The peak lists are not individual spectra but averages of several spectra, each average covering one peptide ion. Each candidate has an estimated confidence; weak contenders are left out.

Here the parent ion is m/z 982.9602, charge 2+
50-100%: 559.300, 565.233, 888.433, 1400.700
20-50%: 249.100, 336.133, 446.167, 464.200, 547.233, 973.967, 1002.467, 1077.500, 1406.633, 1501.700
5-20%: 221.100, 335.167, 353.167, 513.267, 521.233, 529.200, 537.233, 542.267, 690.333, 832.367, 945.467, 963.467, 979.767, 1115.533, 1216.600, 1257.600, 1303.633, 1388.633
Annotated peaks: y5+ (559.300); y6+ (690.333); y8+ (888.433); y9+ (1002.467); y10+ (1115.533); y11+ (1216.600); y12+ (1303.633); y13+ (1400.700); y14+ (1501.700); b2+ (249.100); b3+ (336.133); b4+ (464.200); b5+ (565.233); b9+ (963.467); b10+ (1077.500); b13+ (1406.633); y5-NH3+ (542.267); b4-H2O+ (446.167); b5-H2O+ (547.233); b8-H2O+ (832.367); b9-H2O+ (945.467); b12-H2O+ (1257.600); b13-H2O+ (1388.633); a2+ (221.100); precursor-H2O++ (973.967); internal PSTLN (513.267)
Proposed sequence: Q[-17.0265]HSQTPSTLNPTMPASER [99%]
PTMs: cyclisation to pyroglutamate on Q1
Share of listed intensity explained: 92%
Bonds covered: 11 of 17
Protein: Ras/Rap GTPase-activating protein SynGAP (Syngap1, Q9QUH6)
Protein positions: 1136-1153
Taxon: Rattus norvegicus

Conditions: The sample was obtained from Rattus norvegicus. Fragmentation = CID.